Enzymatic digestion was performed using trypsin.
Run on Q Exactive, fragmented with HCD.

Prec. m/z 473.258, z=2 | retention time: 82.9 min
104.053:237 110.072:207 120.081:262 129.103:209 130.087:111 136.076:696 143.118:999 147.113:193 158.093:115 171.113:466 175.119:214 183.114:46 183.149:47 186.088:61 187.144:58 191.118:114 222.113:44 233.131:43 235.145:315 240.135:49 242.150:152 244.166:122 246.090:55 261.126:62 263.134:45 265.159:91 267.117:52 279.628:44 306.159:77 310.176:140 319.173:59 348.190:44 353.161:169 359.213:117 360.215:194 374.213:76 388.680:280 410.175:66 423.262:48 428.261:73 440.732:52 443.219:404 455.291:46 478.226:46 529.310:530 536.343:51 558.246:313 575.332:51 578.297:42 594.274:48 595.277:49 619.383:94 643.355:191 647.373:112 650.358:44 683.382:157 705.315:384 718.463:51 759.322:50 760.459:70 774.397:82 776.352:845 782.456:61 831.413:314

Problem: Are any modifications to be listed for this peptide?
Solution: Yes, the following: oxidation on M3.

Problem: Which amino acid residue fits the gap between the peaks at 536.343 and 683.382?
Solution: Difference 147.039, in line with methionine (M) with oxidation (residue mass 147.035).

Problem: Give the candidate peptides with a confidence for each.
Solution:
* YVM(+15.99)IIYK - 0.99

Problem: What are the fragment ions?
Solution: 104.053 [Imm-M], 129.103 [y1-H2O], 130.087 [y1-NH3], 136.076 [Imm-Y], 147.113 [y1], 235.145 [a2], 263.134 [b2], 310.176 [y2], 374.213 [internal M(+15.99)II], 410.175 [b3], 423.262 [y3], 536.343 [y4], 619.383 [y5-CH4SO], 683.382 [y5], 782.456 [y6]

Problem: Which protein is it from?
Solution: Non-SMC condensin I complex subunit G (NCAPG, A0A1D5PE93, Gallus gallus), residues 54 to 60.

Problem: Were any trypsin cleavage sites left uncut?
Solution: No missed cleavages.

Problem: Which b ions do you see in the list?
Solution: b2 and b3.